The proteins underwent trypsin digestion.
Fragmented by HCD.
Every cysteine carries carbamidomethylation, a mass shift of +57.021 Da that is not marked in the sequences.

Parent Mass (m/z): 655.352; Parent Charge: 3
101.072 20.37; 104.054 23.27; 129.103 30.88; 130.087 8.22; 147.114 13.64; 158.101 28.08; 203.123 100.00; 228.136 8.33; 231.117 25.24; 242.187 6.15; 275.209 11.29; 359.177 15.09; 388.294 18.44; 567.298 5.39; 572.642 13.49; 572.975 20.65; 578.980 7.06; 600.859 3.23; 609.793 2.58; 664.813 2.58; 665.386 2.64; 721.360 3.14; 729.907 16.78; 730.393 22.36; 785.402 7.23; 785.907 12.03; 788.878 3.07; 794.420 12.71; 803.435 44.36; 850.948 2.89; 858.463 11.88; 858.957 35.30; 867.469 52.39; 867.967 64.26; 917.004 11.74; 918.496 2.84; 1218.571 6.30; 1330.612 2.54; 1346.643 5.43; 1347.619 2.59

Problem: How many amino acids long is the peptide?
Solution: 16 residues.

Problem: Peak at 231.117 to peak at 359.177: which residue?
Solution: Observed 128.060, residue mass 128.059, matched to glutamine (Q).

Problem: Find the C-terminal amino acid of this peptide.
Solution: That is lysine (K).

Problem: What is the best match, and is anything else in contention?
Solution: MVQFEENGRKEIDIKK
Confidence: 0.99

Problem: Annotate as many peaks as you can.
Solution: 101.072 is Imm-Q; 104.054 is Imm-M; 129.103 is y1-H2O; 130.087 is y1-NH3; 147.114 is y1; 203.123 is a2; 228.136 is internal-VQ; 231.117 is b2; 242.187 is internal-IK; 275.209 is y2; 359.177 is b3; 388.294 is y3; 600.859 is y10^2; 665.386 is y11^2; 729.907 is y12^2; 788.878 is b13^2; 803.435 is y13^2; 858.463 is y14-H2O^2; 858.957 is y14-NH3^2; 867.469 is y14^2; 867.967 is y14^2 iso1; 917.004 is y15^2

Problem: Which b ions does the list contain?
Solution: b2, b3 and b13.